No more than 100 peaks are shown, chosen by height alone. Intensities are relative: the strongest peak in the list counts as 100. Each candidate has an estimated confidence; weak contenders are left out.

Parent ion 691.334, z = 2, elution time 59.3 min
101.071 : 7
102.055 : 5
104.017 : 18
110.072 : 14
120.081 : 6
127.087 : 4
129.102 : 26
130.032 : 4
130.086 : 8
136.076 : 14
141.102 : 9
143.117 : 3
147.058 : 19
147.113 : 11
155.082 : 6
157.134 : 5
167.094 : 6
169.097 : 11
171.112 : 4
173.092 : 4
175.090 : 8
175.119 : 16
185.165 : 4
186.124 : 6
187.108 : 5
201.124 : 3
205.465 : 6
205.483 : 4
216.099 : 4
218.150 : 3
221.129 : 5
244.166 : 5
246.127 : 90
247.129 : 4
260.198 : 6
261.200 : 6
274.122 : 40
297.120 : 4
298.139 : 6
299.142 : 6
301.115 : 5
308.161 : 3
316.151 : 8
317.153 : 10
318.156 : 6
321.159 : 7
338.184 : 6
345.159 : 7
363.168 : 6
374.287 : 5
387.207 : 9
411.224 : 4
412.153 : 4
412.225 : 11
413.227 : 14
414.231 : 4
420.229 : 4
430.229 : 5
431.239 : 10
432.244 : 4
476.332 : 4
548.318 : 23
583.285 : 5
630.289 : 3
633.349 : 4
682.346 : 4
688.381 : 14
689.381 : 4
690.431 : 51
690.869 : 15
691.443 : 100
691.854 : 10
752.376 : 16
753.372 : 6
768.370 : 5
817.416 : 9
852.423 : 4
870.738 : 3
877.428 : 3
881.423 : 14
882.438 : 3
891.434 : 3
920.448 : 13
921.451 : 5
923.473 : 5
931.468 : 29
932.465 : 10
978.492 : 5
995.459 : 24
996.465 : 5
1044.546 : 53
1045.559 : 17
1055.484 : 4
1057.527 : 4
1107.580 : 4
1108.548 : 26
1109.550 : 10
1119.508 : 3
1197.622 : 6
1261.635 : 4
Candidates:
1. C[Propionamide]VLNEGM[Oxidation]PIYR (medium, 70%)
Precursor neutral mass: 1380.653 Da
Peak labels: 246.127 = a2, 1044.546 = y9-CH4SO, 274.122 = b2, 931.468 = y8-CH4SO, 1108.548 = y9, 995.459 = y8, 548.318 = y4, 147.058 = a1, 752.376 = y6, 175.119 = y1, 136.076 = imm Y, 688.381 = y6-CH4SO, 881.423 = y7, 1109.550 = y9 iso1, 932.465 = y8-CH4SO iso1, 817.416 = y7-CH4SO, 387.207 = b3, 321.159 = y2-NH3, 338.184 = y2, 996.465 = y8 iso1, 301.115 = NEG internal, 102.055 = imm E, 247.129 = a2 iso1, 689.381 = y6-CH4SO iso1, 630.289 = b5

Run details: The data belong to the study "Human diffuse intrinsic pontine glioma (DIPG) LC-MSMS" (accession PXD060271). Source species: Homo sapiens. Recorded for this sample: material: cells; extract: anti-Flag immunoprecipitation. Peptides were generated by digestion with trypsin. Mass spectrometer: Q Exactive HF. Fragmentation method: HCD.